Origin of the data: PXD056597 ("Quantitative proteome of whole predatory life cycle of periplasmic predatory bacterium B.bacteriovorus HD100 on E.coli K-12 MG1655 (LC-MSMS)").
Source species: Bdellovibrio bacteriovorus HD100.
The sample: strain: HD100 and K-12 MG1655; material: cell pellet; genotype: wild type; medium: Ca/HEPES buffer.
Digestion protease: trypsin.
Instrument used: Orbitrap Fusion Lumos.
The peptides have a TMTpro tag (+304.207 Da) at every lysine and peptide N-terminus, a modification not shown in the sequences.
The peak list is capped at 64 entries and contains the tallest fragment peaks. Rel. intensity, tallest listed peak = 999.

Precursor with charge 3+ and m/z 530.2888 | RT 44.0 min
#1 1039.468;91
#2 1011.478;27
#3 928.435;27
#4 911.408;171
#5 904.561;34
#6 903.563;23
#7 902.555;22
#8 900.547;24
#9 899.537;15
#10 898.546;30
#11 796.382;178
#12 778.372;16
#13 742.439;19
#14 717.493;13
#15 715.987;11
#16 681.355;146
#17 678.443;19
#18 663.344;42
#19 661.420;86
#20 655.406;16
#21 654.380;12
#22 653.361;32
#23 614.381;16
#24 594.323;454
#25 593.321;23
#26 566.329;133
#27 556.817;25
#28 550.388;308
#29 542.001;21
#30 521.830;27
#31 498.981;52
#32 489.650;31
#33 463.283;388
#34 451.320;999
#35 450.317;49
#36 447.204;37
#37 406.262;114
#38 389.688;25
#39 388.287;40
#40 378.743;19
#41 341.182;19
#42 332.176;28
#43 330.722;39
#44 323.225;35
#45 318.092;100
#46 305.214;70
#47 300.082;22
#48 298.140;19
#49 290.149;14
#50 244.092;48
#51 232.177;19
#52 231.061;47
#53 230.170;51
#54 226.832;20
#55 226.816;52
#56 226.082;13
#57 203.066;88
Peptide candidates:
- TGMSDDQVK (99%)
Chemical formula: C54[13C]14H115N13[15N]4O23S
Mass error: +1.4 ppm
Explained intensity: 80%
Bonds covered: 8 of 8
Order not shown by the fragments: none
Peak labels: y1 451.320, y2 550.388, y3 678.443, b1 406.262, b2 463.283, b3 594.323, b4 681.355, b5 796.382, b6 911.408, b7 1039.468, y3-NH3 661.420, b4-H2O 663.344, b5-H2O 778.372, a3 566.329, a4 653.361, a7 1011.478, SD internal 203.066, DD internal 231.061, DQ internal 244.092, SDD-H2O internal 300.082, SDD internal 318.092, intact tag 305.214